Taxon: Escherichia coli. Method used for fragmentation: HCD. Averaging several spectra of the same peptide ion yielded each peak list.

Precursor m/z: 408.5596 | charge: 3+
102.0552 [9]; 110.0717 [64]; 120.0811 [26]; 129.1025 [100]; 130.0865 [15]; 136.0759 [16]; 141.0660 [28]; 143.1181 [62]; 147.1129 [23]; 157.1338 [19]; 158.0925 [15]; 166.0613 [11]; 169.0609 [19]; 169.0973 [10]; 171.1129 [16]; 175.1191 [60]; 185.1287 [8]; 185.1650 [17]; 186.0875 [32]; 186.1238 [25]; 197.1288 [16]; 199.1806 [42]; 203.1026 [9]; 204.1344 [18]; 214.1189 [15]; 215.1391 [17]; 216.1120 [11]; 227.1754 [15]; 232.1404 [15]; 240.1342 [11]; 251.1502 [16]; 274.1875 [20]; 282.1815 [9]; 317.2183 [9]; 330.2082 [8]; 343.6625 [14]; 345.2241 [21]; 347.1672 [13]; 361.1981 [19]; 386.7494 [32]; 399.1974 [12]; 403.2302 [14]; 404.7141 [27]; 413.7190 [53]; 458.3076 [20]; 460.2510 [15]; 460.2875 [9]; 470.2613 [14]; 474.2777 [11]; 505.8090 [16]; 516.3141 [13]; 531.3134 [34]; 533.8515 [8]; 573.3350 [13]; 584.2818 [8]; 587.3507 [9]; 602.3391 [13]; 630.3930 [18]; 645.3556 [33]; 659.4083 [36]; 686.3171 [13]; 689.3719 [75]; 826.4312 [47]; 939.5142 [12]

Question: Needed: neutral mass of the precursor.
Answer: Computed: 1222.657 Da. Method: (m/z − 1.00728) × 3.

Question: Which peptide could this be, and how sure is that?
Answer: ANVIHSQLWR - 99%

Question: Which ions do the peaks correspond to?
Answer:
ion	m/z
H immonium	110.07
a2	158.09
b2-NH3	169.06
y1	175.12
b2	186.09
y2	361.20
y6-H2O++	404.71
y6++	413.72
y7++	470.26
y3	474.28
y4	602.34
y5	689.37
y6	826.43
y7	939.51